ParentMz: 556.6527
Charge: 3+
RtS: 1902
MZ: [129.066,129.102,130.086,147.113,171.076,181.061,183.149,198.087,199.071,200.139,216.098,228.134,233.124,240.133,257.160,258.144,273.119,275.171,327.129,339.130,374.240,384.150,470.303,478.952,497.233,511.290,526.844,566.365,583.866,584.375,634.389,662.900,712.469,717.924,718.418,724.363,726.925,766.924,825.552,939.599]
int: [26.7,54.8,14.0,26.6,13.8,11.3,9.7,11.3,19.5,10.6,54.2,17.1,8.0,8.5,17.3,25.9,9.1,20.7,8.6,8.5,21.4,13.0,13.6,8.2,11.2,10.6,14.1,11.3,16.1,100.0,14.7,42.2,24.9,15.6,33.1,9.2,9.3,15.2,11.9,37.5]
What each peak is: 147.113 y1+ +K | 275.171 y2+ +Q | 374.240 y3+ +V | 584.375 y5+ +PI | 712.469 y6+ +K | 825.552 y7+ +L | 939.599 y8+ +N | 470.303 y8++ | 526.844 y9++ +I | 583.866 y10++ +N | 634.389 y11++ +T | 662.900 y12++ +G | 726.925 y13++ +Q | 216.098 b2+ +TN | 129.102 y1-H2O+ | 130.086 y1-NH3+ | 257.160 y2-H2O+ | 258.144 y2-NH3+ | 717.924 y13-H2O++ | 718.418 y13-NH3++ | 198.087 b2-H2O+ | 199.071 b2-NH3+ | 327.129 b3-NH3+ | 384.150 b4-NH3+ | 200.139 int NI-CO | 228.134 int NI | 273.119 int GTN
ID: TNQGTNINLKPIVQK (99%)
Chemical formula: C72H126N22O23
Calculated monoisotopic mass: 1666.9366 Da
Matched intensity: 81%
Bond coverage: 12 of 14
Observed mass: 1666.936 Da
Order not shown by the fragments: T1-N2, P11-I12

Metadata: The analysed material came from Maribacter sp. MAR_2009_72. Sample conditions: strain: MAR_2009_72 (DSM 29384); material: cells; medium: HaHa_100V with 0.3 g/L casamino acids; treatment: galactose; dose: 2 g/L; time: harvest at OD600 0.25. The proteins were cleaved with trypsin. Instrument = Q Exactive HF; fragmentation = HCD.